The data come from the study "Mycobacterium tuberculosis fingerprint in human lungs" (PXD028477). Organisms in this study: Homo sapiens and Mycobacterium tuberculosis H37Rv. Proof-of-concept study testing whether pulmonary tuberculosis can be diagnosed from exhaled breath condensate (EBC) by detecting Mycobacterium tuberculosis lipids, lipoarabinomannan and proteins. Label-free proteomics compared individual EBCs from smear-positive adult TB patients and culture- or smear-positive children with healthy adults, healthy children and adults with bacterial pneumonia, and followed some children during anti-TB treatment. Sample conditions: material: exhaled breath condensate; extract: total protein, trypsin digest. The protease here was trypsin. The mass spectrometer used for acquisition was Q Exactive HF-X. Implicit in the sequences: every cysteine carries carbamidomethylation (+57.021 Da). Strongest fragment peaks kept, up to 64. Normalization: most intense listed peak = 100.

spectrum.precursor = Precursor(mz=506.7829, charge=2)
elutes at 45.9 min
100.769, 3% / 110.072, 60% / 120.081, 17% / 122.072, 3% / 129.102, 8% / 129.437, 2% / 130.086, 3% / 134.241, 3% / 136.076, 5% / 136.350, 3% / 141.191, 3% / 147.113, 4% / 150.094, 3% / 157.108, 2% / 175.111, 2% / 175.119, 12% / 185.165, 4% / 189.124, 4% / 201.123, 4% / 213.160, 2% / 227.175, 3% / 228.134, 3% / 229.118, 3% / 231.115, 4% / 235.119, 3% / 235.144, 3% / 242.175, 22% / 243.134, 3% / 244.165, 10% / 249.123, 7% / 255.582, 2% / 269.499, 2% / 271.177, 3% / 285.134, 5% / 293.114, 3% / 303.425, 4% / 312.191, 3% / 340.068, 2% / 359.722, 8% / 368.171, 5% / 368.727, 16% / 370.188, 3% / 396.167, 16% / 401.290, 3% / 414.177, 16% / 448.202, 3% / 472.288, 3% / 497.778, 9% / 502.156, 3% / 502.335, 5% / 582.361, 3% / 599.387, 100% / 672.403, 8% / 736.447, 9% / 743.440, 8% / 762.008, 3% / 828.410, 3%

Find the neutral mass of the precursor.
First m/z − 1.00728, then × 2: 1011.551 Da.

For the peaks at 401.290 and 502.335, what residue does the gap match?
The match is threonine (T): gap 101.045, residue mass 101.048.

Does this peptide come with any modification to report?
The answer is no.

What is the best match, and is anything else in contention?
#1 EFHPTILR [firm, 99%]

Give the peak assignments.
imm H 110.072
imm F 120.081
y_1-18 157.108
y_1 175.119
internal-IL 227.175
internal-HP 235.119
a_2 249.123
y_2-17 271.177
internal-FH 285.134
internal-PTI 312.191
y_6-18^2 359.722
y_6^2 368.727
b_3-18 396.167
y_3 401.290
b_3 414.177
p-18^2 497.778
y_4 502.335
y_5-17 582.361
y_5 599.387
y_6 736.447